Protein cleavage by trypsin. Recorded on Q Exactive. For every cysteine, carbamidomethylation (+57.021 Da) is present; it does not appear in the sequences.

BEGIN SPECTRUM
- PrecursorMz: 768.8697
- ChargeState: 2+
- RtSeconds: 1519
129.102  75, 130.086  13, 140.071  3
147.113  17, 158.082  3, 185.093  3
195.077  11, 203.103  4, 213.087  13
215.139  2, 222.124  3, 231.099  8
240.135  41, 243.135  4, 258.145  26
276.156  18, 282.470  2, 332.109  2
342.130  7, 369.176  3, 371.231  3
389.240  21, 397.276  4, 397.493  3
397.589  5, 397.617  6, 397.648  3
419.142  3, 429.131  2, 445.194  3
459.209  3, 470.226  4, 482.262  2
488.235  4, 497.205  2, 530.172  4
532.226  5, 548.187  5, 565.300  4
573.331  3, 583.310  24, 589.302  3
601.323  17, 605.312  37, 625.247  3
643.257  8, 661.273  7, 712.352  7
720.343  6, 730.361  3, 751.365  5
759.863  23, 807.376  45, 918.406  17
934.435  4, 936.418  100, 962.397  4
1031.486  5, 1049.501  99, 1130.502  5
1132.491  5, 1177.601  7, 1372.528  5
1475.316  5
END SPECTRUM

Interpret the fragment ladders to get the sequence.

Precursor at m/z 768.8697 and 2+, hence neutral mass 1535.725 Da.

Series: y; read from: C-terminus; start: water plus a proton (19.018):
y1 147.113: +128.095 = K
y2 276.156: +129.043 = E
y3 389.240: +113.084 = L/I
y5 605.312: +216.072 = perhaps D + T, or E + S (order unknown)
y6 720.343: +115.031 = D
y7 807.376: +87.033 = S
y8 936.418: +129.042 = E
y9 1049.501: +113.083 = L/I
y10 1177.601: +128.100 = K
Last y ion to MH+: 359.13 = an open gap

b ions in order from the N-terminus, measured from a proton (1.007):
b2 231.099: +230.092 = perhaps E + T, or M + V (order unknown)
b4 488.235: +257.136 = perhaps A + W, or E + K, or R + T (order unknown)
b5 601.323: +113.088 = L/I
b6 730.361: +129.038 = E

Joining the ladders at b 231.099 and y 1177.601: 129.04 = E

That gives [gap 230.092]EKLESD[gap 216.072]LEK; these steps do not settle the rest. Read L as L or I.

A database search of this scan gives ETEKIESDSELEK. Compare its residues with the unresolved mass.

Gap 230.092 -> ET (230.090)
Gap 216.072 -> SE (216.075)
Calculated mass 1535.720 Da; observed 1535.725 Da.

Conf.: very high, 99%
Peak labels:
y1 147.113
y2 276.156
y3 389.240
y5 605.312
y6 720.343
y7 807.376
y8 936.418
y9 1049.501
y10 1177.601
y10^2+ 589.302
b2 231.099
b4 488.235
b5 601.323
b6 730.361
y1-H2O 129.102
y1-NH3 130.086
y2-H2O 258.145
y3-H2O 371.231
y8-H2O 918.406
y9-H2O 1031.486
b2-H2O 213.087
b3-H2O 342.130
b4-H2O 470.226
b5-H2O 583.310
b6-H2O 712.352
a2 203.103
prec-H2O^2+ 759.863
int IE-CO 215.139
int IE 243.135
int ESD 332.109
int ESDS 419.142
int IESD 445.194
int SELE 459.209